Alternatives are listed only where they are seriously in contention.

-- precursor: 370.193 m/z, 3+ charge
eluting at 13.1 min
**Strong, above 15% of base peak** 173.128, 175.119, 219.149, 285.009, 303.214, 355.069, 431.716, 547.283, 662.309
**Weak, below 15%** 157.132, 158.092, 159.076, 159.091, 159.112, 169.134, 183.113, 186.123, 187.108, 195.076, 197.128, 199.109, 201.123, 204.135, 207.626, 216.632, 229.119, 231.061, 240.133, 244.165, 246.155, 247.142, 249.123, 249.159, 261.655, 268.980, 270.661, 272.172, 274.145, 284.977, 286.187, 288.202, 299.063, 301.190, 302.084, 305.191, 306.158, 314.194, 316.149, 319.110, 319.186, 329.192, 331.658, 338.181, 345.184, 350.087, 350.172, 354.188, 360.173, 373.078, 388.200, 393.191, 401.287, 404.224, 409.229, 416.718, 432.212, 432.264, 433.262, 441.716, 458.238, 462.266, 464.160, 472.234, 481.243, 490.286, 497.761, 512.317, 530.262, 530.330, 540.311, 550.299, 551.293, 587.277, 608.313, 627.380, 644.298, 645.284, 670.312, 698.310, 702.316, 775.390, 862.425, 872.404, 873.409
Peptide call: FVSIDDEKR (99%)
Bond coverage: 7 of 8; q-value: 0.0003; From protein: S-norcoclaurine synthase-like (LOC104229420, A0A1U7WST1); Measured neutral mass: 1107.557 Da
Fragment matches: 175.12: y1 | 303.21: y2 | 216.63: y3^2 | 547.28: y4 | 274.15: y4^2 | 662.31: y5 | 331.66: y5^2 | 775.39: y6 | 388.20: y6^2 | 862.43: y7 | 431.72: y7^2 | 247.14: b2 | 158.09: y1-NH3 | 286.19: y2-NH3 | 207.63: y3-H2O^2 | 644.30: y5-H2O | 645.28: y5-NH3 | 219.15: a2 | 159.11: int VS-CO | 173.13: int SI-CO | 183.11: int SI-H2O | 187.11: int VS | 201.12: int SI | 229.12: int ID | 231.06: int DD | 316.15: int SID

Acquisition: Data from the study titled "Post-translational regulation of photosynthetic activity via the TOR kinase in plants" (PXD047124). Sample: Nicotiana benthamiana. The sample: material: leaf; treatment: vehicle (DMSO). The proteins underwent trypsin digestion. Run on Q Exactive, fragmented with HCD.